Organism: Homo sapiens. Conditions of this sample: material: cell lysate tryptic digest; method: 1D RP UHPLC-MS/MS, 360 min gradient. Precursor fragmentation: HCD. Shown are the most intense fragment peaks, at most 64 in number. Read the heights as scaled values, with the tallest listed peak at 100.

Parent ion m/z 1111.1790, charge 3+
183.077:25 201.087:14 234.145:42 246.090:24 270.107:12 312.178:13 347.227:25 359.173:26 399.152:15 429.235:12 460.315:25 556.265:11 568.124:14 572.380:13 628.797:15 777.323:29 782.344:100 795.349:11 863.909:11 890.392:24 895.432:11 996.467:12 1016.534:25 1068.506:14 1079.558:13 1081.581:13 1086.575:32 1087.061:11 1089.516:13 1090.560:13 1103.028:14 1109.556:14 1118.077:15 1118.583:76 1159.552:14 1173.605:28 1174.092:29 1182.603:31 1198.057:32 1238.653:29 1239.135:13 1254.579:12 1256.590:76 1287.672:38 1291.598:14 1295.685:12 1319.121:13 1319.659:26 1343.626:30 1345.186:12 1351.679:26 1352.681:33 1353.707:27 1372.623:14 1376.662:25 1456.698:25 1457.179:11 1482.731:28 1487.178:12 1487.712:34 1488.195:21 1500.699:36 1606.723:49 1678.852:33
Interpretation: NMITQYWPDRETAPGDISPYTIPEEDRH (90%)
Modified residues: none
Cleavages seen: 13 of 27
Measured neutral mass: 3330.515 Da
Order taken from the database: N1-M2, T4-Q5, Y6-W7, P8-A13, P14-D16, P23-D26, R27-H28
Peak assignments:
183.077 25 unknown
201.087 14 unknown
234.145 42 unknown
246.090 24 b2
270.107 12 int(PGD)
312.178 13 y2
347.227 25 unknown
359.173 26 b3
399.152 15 unknown
429.235 12 unknown
460.315 25 unknown
556.265 11 unknown
568.124 14 unknown
572.380 13 unknown
628.797 15 y10++
777.323 29 unknown
782.344 100 y6
795.349 11 b13-NH3++
863.909 11 unknown
890.392 24 unknown
895.432 11 y7
996.467 12 y8
1016.534 25 unknown
1068.506 14 unknown
1079.558 13 unknown
1081.581 13 unknown
1086.575 32 unknown
1087.061 11 unknown
1089.516 13 unknown
1090.560 13 unknown
1103.028 14 unknown
1109.556 14 unknown
1118.077 15 unknown
1118.583 76 unknown
1159.552 14 y9
1173.605 28 unknown
1174.092 29 unknown
1182.603 31 unknown
1198.057 32 y21++
1238.653 29 unknown
1239.135 13 unknown
1254.579 12 unknown
1256.590 76 y10
1287.672 38 unknown
1291.598 14 unknown
1295.685 12 unknown
1319.121 13 unknown
1319.659 26 unknown
1343.626 30 y11
1345.186 12 unknown
1351.679 26 unknown
1352.681 33 unknown
1353.707 27 unknown
1372.623 14 y23++
1376.662 25 unknown
1456.698 25 y12
1457.179 11 unknown
1482.731 28 unknown
1487.178 12 y25++
1487.712 34 unknown
1488.195 21 unknown
1500.699 36 unknown
1606.723 49 b13
1678.852 33 unknown